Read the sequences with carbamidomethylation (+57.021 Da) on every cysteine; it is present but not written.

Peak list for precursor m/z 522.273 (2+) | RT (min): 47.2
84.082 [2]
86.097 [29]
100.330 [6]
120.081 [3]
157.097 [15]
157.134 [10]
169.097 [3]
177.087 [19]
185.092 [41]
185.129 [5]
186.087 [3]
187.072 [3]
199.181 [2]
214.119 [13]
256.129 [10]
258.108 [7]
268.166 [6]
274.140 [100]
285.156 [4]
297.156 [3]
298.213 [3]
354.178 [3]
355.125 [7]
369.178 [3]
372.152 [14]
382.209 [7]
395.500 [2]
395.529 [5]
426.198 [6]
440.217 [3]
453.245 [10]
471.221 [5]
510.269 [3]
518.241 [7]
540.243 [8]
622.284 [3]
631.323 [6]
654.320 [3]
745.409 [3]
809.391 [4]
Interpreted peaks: 86.097 imm. L/I | 157.097 internal PS-CO | 177.087 y2 | 185.092 internal PS | 186.087 internal NA | 187.072 internal GE | 214.119 b2 | 256.129 y3-H2O | 258.108 internal AGE | 274.140 y3 | 285.156 b3 | 372.152 internal NAGE | 471.221 b5
Interpretation: VNAGEISVPSA - very high, 99%
Modifications: none; Chemical formula: C44H74N12O17; Bond coverage: 5 of 10; Taxon: Schistosoma mansoni; Observed mass: 1042.531 Da

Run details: Taxonomy: Schistosoma mansoni. Conditions of this sample: material: esophageal fragment; time: adult, 45 days after mouse infection. The peptides come from proteins digested with trypsin.